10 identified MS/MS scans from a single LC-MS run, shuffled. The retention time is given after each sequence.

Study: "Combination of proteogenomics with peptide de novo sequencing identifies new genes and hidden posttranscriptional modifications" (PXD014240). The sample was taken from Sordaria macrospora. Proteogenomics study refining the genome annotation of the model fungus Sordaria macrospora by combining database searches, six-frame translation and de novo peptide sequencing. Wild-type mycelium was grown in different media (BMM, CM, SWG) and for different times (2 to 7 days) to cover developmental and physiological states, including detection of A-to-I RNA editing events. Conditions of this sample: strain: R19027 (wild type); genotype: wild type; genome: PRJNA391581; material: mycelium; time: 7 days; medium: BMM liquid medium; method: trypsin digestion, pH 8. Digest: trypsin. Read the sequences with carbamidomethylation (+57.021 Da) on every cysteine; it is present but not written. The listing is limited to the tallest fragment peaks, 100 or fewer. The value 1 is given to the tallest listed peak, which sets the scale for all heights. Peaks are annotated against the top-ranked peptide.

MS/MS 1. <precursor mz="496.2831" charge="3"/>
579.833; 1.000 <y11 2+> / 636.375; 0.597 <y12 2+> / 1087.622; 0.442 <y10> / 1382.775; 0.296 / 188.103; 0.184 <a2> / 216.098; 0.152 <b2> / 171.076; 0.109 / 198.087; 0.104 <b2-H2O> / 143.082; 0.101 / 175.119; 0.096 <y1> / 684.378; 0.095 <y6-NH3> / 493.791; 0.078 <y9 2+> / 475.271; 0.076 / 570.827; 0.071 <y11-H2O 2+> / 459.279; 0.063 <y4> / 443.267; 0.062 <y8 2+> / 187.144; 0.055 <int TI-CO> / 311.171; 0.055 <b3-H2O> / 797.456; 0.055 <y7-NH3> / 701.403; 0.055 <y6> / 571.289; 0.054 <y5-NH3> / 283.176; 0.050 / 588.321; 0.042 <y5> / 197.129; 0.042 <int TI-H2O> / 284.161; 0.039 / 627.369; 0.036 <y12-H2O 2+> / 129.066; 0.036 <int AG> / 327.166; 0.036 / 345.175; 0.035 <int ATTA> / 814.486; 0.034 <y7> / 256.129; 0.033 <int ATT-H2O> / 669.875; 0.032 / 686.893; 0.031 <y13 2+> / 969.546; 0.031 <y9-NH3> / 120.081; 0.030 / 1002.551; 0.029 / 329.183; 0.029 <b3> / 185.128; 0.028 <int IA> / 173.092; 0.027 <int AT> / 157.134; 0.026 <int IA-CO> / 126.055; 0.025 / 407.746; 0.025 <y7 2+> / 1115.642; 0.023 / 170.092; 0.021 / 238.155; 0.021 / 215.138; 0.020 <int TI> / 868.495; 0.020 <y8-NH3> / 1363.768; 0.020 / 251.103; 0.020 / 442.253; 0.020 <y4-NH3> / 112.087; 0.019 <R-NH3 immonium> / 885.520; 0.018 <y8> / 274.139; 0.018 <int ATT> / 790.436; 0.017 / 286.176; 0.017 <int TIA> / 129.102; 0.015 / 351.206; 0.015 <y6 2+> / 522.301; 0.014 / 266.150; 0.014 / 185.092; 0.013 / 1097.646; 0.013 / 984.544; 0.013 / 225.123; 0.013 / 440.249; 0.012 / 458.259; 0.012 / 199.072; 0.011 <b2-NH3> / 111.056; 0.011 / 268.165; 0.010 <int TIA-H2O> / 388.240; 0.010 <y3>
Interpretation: NTIATTAILEAGRR [0.99]
Elution time: 38.6 minutes

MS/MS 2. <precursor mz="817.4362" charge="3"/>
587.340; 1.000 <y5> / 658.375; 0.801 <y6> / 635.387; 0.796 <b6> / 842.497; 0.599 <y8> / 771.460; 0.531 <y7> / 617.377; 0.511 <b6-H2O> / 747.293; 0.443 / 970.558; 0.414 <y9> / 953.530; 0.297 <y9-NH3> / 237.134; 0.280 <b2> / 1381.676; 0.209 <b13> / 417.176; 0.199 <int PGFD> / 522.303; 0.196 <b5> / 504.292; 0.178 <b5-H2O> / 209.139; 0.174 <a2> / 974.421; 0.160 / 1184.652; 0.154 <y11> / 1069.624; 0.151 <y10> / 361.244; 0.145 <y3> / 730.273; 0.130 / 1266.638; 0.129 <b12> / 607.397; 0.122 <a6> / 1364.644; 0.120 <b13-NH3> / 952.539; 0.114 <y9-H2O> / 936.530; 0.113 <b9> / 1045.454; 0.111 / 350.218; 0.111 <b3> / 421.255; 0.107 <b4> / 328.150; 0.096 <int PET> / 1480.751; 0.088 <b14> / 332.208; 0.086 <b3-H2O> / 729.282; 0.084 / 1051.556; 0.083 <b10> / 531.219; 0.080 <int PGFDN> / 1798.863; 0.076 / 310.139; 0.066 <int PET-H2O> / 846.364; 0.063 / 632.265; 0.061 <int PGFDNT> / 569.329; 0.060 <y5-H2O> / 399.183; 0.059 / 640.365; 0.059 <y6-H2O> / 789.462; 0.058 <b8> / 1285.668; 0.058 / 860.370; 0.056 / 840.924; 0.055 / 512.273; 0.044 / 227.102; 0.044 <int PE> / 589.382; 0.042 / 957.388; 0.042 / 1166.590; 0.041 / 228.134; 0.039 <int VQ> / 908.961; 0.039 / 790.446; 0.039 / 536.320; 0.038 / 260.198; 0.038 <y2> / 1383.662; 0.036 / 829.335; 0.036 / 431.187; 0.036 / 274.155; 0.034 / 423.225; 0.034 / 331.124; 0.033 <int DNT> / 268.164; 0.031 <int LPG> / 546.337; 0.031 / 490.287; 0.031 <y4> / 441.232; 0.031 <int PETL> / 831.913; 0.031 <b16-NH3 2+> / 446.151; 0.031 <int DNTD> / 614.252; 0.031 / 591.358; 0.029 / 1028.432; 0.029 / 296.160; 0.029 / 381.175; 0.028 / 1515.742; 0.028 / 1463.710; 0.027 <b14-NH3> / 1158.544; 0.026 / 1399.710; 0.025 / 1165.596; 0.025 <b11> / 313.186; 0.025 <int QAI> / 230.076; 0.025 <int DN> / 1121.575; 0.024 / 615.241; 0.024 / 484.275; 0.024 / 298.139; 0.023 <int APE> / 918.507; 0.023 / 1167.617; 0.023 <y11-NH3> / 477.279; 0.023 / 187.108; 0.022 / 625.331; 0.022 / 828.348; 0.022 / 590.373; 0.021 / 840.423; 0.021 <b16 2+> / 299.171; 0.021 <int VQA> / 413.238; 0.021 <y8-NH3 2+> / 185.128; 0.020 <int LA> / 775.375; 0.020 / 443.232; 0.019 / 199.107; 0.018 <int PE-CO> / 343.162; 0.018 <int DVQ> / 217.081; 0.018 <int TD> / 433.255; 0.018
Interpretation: HVLATLPGFDNTDVQAIAPETLK [0.99]
Elution time: 75.1 minutes

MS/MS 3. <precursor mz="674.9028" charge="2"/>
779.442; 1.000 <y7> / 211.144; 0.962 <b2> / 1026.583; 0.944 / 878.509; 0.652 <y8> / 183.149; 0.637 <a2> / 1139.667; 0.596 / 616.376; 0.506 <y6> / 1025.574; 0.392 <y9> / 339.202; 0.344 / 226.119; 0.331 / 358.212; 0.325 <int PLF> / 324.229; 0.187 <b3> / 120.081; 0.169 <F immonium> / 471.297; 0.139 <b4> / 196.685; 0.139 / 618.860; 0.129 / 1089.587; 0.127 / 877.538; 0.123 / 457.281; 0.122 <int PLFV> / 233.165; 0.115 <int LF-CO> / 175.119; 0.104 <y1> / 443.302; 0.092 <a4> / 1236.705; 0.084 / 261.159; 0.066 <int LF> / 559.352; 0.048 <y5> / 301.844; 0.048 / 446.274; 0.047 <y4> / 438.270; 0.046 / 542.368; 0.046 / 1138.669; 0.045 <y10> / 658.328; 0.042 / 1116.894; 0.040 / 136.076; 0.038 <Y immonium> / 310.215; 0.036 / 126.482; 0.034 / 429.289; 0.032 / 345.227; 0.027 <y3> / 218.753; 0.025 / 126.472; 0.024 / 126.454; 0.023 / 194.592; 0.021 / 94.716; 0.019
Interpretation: LPLFVYGLTIGR [0.99]
Elution time: 89.1 minutes

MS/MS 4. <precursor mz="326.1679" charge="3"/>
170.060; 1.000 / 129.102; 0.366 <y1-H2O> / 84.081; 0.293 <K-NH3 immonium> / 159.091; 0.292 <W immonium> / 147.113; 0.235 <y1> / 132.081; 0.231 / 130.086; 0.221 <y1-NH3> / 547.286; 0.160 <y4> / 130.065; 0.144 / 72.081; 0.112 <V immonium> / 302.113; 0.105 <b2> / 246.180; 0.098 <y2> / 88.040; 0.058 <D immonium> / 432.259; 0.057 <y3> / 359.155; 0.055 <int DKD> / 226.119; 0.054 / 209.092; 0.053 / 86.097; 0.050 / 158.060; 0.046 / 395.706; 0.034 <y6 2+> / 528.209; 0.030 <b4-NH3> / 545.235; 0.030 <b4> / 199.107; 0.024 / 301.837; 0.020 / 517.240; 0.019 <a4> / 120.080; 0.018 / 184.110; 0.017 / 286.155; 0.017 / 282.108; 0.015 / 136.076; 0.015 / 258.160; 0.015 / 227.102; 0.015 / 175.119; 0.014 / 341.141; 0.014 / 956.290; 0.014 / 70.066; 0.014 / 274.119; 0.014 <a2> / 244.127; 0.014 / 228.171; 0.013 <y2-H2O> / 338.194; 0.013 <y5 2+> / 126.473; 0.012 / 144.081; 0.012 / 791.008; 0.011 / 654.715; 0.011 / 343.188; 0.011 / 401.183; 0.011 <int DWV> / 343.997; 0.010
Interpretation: WDKDWVK [0.99]
Elution time: 22.3 minutes

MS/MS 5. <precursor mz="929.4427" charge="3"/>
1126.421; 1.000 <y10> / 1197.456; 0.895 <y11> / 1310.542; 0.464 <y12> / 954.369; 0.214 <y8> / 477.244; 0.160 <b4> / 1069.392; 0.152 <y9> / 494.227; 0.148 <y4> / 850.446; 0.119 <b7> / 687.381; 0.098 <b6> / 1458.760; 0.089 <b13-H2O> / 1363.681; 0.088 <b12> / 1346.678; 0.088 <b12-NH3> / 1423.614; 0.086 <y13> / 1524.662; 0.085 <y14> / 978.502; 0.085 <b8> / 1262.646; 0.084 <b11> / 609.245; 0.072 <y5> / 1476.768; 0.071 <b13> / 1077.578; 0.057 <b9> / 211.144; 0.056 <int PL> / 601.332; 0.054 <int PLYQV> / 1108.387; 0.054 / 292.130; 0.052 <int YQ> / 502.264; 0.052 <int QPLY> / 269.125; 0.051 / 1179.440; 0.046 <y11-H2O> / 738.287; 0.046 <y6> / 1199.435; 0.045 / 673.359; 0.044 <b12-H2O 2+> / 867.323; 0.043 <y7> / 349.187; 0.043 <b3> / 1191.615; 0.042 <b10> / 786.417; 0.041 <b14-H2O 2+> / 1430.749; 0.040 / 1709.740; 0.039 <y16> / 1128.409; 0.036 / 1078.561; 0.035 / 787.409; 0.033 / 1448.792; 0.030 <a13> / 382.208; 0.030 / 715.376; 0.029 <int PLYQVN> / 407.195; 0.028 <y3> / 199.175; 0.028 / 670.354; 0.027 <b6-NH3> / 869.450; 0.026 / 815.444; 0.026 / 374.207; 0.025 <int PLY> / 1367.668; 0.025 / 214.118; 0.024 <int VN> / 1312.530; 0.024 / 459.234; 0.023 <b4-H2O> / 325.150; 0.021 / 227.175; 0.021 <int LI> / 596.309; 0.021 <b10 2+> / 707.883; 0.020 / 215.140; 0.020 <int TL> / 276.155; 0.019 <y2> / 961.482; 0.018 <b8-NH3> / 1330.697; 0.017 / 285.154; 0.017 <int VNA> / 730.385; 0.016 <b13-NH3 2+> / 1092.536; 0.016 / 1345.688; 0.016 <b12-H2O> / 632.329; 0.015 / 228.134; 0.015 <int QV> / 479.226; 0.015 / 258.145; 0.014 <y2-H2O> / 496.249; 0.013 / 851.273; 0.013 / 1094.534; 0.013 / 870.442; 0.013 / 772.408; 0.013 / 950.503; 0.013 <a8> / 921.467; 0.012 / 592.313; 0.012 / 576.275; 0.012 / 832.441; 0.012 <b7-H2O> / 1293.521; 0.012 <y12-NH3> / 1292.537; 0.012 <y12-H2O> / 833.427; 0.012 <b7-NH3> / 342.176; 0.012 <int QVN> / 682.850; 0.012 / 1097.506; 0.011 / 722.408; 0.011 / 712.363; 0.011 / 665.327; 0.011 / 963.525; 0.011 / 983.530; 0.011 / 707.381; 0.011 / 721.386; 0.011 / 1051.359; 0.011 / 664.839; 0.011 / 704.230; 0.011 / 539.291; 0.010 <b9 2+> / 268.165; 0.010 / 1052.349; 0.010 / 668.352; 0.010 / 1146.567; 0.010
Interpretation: YGKQPLYQVNATLIAGDSEEDSMEK [0.99]
Elution time: 55.2 minutes

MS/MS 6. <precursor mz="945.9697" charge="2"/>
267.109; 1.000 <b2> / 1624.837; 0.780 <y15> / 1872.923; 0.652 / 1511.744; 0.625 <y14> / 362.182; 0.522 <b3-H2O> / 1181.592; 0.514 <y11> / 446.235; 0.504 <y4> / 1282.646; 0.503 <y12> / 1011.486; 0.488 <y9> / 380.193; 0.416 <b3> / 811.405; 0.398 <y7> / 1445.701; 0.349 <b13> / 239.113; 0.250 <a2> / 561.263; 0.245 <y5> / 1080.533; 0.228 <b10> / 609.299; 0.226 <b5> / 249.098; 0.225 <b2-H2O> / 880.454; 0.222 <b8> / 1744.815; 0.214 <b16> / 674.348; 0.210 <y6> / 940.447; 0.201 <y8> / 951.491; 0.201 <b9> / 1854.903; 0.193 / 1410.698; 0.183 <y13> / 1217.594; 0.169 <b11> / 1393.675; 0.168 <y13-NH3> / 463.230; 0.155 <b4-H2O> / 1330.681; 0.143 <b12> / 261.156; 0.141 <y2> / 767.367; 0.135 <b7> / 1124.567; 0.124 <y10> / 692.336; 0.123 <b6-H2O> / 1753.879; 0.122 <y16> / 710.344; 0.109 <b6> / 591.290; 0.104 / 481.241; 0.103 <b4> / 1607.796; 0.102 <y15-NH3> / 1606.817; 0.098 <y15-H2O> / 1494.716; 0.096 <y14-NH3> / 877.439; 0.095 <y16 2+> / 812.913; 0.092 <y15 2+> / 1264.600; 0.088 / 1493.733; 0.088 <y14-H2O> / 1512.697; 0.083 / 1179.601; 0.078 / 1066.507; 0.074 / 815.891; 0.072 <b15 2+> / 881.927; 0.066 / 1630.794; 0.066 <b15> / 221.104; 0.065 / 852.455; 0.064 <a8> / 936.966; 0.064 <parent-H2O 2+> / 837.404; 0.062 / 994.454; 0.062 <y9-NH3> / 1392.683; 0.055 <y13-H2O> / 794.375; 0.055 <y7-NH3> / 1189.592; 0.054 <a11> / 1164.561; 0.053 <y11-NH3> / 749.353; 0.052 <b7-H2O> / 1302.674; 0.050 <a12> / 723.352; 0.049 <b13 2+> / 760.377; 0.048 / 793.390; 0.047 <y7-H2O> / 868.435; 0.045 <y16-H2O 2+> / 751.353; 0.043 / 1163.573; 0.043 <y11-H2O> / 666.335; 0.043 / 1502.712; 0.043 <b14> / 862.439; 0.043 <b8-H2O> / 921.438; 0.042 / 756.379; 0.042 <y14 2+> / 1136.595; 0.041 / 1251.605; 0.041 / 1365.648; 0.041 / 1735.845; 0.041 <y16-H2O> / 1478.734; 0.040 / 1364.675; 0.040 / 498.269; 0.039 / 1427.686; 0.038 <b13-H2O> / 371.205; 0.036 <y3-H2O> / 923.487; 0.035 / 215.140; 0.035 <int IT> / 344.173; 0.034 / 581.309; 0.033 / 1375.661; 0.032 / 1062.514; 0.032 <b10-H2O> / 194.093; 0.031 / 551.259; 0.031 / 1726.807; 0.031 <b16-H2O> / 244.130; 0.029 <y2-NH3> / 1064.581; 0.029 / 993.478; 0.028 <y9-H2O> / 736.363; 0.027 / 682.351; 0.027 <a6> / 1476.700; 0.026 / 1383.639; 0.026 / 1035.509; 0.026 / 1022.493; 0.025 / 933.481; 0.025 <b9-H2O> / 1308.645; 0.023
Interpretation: HEITQTGIAEHLDGQNK [0.99]
Elution time: 21.9 minutes

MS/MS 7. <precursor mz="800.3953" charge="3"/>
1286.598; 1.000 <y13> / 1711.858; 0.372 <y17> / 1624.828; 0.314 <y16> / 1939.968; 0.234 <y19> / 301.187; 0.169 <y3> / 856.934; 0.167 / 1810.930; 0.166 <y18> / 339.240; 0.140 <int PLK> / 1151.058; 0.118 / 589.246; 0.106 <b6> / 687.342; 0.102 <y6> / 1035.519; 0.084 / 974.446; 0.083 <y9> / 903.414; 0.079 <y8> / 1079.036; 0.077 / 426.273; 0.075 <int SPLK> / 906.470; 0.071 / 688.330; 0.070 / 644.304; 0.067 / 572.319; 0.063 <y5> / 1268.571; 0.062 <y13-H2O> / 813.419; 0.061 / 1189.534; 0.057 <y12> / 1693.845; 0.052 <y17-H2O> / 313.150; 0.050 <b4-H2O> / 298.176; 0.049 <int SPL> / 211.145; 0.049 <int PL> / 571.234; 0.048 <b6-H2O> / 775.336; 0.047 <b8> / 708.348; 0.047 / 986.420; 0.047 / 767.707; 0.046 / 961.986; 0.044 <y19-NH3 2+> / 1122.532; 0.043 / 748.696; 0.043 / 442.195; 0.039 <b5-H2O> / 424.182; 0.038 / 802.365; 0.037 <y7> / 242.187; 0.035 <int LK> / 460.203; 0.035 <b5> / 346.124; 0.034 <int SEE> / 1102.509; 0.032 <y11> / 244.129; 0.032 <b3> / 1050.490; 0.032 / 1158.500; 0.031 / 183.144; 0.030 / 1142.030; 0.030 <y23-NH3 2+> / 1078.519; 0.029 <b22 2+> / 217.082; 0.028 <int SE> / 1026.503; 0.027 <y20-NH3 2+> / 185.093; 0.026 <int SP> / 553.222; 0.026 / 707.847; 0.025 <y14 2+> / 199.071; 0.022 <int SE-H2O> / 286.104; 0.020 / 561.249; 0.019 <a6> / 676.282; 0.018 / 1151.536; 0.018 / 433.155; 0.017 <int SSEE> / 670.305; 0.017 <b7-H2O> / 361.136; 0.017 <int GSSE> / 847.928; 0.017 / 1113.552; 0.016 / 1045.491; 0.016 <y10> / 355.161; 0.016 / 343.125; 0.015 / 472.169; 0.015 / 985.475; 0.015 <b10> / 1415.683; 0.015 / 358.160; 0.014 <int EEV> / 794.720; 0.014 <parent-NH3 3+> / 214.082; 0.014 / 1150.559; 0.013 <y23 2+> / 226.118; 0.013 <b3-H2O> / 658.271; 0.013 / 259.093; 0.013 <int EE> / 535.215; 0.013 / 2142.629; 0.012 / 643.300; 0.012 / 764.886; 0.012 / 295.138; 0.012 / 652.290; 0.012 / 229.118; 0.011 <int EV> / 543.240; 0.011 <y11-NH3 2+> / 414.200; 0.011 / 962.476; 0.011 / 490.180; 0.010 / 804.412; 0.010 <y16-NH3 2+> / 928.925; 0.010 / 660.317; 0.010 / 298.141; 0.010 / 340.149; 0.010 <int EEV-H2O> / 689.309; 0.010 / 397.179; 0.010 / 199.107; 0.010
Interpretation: VGSSEEVSPLKPSGAATDDRDGPK [0.99]
Elution time: 22.2 minutes

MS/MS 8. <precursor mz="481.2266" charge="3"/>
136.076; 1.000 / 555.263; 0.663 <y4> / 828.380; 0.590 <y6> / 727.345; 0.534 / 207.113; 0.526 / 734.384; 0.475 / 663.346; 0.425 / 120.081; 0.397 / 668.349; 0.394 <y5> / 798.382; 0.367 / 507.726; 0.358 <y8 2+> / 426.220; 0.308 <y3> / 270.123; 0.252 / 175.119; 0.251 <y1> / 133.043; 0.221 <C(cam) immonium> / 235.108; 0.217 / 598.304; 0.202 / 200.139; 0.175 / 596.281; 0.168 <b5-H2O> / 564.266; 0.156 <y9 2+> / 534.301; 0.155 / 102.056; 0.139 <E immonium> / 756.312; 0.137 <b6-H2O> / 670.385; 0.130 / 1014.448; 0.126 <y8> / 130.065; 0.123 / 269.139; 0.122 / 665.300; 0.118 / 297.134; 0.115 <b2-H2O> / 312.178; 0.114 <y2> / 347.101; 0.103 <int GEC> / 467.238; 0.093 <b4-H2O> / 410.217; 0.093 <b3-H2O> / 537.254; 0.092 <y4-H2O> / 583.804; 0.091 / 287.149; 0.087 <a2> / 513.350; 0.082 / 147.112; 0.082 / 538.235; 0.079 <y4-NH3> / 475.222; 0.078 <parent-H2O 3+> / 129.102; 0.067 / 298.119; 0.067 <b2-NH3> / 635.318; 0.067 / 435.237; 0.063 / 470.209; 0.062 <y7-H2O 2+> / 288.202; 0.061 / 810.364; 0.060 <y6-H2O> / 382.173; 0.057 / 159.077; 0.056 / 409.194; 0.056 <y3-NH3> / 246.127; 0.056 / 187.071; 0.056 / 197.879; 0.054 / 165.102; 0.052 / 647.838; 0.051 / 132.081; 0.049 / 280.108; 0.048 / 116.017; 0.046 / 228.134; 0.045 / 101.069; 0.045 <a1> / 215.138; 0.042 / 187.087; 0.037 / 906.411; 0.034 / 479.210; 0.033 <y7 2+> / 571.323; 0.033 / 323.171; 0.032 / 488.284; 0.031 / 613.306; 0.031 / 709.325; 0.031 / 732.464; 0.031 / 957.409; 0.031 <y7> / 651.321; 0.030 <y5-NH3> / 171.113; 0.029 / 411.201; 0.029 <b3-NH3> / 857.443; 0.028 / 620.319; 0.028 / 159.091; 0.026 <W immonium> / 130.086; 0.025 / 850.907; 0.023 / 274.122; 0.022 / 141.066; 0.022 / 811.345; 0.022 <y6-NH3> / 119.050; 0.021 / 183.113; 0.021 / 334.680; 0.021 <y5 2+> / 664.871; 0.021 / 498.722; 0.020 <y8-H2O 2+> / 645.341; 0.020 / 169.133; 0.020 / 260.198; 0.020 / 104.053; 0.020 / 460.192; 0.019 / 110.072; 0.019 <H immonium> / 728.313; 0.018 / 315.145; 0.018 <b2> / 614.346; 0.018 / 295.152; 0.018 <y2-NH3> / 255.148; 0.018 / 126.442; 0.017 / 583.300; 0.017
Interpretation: QWLGECLENHR [0.99]
Looks chimeric with: YAEYM[+15.9949]LR (2+, m/z 481.23): b2 235.108, y2 288.202, y3 435.237, y4 598.304, y5 727.345, y6 798.382
Elution time: 33.2 minutes

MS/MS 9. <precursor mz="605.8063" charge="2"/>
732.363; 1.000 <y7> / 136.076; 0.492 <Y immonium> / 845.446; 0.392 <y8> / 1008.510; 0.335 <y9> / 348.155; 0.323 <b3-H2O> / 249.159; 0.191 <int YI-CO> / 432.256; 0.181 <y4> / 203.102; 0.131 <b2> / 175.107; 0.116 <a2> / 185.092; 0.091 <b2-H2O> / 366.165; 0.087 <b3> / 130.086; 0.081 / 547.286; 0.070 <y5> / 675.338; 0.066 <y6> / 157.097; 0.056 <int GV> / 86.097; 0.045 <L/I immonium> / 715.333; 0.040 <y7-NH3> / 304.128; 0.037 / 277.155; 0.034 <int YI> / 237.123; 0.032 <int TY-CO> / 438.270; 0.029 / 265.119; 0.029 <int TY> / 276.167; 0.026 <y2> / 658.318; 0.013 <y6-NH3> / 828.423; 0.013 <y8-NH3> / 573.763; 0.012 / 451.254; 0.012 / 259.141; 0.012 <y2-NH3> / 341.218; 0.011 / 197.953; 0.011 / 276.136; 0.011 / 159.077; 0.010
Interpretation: TTYIGQDGVTR [0.99]
Elution time: 22.5 minutes

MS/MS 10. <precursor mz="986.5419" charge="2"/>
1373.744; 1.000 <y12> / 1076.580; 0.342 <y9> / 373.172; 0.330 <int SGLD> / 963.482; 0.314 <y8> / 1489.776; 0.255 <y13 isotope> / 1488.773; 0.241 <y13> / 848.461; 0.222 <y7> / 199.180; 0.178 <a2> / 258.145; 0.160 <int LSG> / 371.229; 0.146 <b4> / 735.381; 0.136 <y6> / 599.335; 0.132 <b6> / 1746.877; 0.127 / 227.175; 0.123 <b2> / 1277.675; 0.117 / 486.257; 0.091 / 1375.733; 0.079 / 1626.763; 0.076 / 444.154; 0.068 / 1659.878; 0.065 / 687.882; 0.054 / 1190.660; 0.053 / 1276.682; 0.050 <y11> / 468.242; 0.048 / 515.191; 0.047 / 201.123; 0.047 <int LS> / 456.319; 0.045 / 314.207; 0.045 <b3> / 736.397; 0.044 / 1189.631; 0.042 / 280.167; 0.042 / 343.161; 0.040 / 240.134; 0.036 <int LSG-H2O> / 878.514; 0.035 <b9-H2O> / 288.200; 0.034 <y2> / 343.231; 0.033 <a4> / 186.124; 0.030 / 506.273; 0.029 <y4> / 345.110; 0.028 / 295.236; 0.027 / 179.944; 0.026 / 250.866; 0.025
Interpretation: ILSGLDPSLLDLTQSMLR [0.99]
Elution time: 107.6 minutes